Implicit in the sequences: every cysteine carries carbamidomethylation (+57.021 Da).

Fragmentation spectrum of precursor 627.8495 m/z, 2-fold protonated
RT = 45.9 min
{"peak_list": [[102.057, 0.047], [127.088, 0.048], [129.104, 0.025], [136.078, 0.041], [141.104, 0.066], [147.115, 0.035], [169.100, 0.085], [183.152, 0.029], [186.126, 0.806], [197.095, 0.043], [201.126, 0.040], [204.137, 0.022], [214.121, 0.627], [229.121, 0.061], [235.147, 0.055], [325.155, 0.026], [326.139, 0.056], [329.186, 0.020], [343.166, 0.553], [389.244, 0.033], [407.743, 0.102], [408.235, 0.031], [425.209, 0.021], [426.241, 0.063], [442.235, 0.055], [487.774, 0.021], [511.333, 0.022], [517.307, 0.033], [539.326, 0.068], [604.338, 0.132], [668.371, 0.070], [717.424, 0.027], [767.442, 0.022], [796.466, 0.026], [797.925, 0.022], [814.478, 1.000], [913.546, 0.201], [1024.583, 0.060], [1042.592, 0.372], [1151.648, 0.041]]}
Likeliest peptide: YVQQAIEYLK (60%)
Neutral mass: 1253.684 Da
Peak labels:
136.078,immonium Y
147.115,y_1
235.147,a_2
487.774,y_8-H2O^2

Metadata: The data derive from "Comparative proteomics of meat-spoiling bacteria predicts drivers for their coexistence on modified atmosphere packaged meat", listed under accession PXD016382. Conditions of this sample: material: bacterial cells; medium: meat simulation medium; time: exponential growth phase. The protease used was trypsin. Setup: Q Exactive HF-X, HCD.